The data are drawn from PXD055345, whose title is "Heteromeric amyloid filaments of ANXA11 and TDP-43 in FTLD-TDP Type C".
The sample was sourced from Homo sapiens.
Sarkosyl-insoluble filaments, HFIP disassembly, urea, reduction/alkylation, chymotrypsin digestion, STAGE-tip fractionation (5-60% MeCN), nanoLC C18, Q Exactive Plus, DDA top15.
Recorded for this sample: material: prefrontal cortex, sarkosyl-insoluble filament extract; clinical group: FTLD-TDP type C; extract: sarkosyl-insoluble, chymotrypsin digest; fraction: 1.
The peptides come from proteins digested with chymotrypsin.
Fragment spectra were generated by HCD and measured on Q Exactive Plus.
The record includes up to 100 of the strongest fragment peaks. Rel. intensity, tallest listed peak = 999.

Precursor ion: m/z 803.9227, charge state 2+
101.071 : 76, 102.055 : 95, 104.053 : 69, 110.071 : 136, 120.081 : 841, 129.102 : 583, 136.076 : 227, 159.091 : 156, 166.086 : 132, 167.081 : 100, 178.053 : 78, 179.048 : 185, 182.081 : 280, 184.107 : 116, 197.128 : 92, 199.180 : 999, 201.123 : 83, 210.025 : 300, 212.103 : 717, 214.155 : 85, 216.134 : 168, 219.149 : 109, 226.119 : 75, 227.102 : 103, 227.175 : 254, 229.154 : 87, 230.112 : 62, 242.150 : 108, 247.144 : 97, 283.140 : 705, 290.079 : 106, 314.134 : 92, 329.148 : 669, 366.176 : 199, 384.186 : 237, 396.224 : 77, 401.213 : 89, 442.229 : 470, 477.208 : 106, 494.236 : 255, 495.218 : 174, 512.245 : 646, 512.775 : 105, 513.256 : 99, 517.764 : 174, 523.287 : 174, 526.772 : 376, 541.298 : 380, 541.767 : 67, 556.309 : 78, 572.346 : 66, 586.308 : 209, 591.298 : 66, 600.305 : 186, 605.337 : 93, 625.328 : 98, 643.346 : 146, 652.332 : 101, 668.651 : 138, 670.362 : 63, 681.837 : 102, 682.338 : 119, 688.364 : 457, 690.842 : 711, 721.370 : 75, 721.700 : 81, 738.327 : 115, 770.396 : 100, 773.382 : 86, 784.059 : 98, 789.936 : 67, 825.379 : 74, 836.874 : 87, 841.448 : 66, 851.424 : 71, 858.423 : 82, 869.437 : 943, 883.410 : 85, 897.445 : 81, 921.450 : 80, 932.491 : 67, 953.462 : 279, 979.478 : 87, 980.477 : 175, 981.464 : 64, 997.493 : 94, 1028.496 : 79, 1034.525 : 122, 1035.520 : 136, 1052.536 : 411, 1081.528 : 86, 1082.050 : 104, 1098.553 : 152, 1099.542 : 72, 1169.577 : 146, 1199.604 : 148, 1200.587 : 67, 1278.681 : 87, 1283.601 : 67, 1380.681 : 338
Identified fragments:
ion	m/z
y1 +Y	182.081
y2 +F	329.148
y4 +KV	556.309
y5 +S	643.346
y7 +PE	869.437
y8 +Q	997.493
y9 +T	1098.553
y10 +A	1169.577
y12 +PN	1380.681
y12(2+)	690.842
b2 +LI	227.175
b12	1278.681
y5-H2O	625.328
y7-H2O	851.424
y8-H2O	979.478
y8-NH3	980.477
y9-NH3	1081.528
y12-H2O(2+)	681.837
y12-NH3(2+)	682.338
b10-NH3	1034.525
a2	199.180
PNA internal	283.140
PES internal	314.134
PNAT internal	384.186
IPNA internal	396.224
PESK internal	442.229
PNATQ internal	512.245
PESKV internal	541.298
PESKVF internal	688.364
imm Q	101.071
imm E	102.055
imm F	120.081
imm Y	136.076
b10-NH3 13C	1035.520
Potential peptides: {"LIPNATQPESKVFY": 0.99}
Elemental formula: C75H115N17O22
Calculated mass: 1605.8403 Da
Precursor error: -5.9 ppm
Intensity explained: 53%
Organism: Homo sapiens
Order taken from the database: P3-N4, P8-E9, K11-V12